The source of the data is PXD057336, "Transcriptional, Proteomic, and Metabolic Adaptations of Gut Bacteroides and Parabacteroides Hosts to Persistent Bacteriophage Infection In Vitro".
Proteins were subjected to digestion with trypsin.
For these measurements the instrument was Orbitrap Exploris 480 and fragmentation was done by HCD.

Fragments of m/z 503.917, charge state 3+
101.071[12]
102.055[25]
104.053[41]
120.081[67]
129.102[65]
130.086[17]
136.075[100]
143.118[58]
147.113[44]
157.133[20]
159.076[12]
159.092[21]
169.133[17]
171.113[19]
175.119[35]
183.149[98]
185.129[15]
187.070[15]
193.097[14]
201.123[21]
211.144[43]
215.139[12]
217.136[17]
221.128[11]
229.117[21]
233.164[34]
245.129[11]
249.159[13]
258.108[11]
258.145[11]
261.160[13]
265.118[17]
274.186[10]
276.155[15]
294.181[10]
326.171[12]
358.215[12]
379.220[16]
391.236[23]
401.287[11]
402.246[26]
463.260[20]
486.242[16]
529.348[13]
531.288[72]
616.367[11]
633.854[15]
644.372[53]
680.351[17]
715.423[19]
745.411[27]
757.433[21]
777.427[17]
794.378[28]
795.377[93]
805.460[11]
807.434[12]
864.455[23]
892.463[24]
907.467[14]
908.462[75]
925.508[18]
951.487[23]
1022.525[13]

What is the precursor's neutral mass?
Applying (m/z − 1.00728) × 3 yields 1508.729 Da.

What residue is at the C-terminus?
Arginine, written R.

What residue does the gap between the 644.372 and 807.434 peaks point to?
Subtraction gives 163.062, which matches the residue mass of tyrosine (Y) (163.063).

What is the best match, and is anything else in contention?
GLMGEASGYLEQVR
Reliability: 0.99

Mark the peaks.
175.119: y1+
274.186: y2+
402.246: y3+
531.288: y4+
644.372: y5+
807.434: y6+
864.455: y7+
951.487: y8+
1022.525: y9+
171.113: b2+
143.118: a2+
258.108: internal GEA
101.071: immonium Q
102.055: immonium E
104.053: immonium M
136.075: immonium Y

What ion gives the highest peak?
At m/z 136.075: immonium Y, corresponding to the immonium ion of tyrosine.

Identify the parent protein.
SusD family protein (BILFYP9_04211, A0A6N2X560, Bacteroides intestinalis), residues 405 to 418; number of other genes with the same peptide: 6.

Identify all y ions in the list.
y1, y2, y3, y4, y5, y6, y7, y8 and y9.

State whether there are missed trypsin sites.
Missed cleavages: none.